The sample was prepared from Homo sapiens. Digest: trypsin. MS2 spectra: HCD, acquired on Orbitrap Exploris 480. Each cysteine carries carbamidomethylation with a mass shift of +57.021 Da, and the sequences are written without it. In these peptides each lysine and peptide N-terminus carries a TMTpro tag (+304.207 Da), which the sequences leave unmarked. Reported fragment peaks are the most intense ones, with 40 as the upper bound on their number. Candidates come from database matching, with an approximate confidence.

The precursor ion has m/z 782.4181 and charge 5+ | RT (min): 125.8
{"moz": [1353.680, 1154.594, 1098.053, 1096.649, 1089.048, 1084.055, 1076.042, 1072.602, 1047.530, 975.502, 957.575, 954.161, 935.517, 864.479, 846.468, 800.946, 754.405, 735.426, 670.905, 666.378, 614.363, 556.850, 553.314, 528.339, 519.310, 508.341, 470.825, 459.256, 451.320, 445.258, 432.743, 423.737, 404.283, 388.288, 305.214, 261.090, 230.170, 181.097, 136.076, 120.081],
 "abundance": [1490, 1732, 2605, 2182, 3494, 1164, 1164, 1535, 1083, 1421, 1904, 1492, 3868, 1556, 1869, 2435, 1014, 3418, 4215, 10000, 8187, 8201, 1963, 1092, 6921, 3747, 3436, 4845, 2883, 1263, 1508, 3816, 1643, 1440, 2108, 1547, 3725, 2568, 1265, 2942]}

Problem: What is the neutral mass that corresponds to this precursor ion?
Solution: From (m/z − 1.00728) × 5 we get 3907.054 Da.

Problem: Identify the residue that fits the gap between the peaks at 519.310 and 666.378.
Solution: Difference 147.068, in line with phenylalanine (F) (residue mass 147.068).

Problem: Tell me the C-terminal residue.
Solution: Lysine, K.

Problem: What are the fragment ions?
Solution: 451.320 y1 +K, 508.341 y2 +G, 470.825 y3++ +K, 528.339 y4++ +D, 556.850 y5++ +G, 614.363 y6++ +D, 670.905 y7++ +I, 735.426 y8++ +E, 800.946 y9++ +M, 954.161 y21+++, 404.283 b1 +V, 519.310 b2 +D, 666.378 b3 +F, 864.479 b5 +PT, 935.517 b6 +A, 975.502 b15++, 1047.530 b17++ +GS, 1098.053 b18++ +T, 1154.594 b19++ +L, 846.468 b5-H2O, 1089.048 b18-H2O++, 261.090 ME internal, 120.081 Imm-F, 305.214 tag ion

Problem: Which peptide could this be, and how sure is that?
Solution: VDFPTAIGMVVERDDGSTLMEIDGDKGK, 99%

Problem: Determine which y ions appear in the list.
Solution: y1, y2, y3, y4, y5, y6, y7, y8, y9 and y21.

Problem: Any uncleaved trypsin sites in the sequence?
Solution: The number of missed sites is 2: after R13 and K26.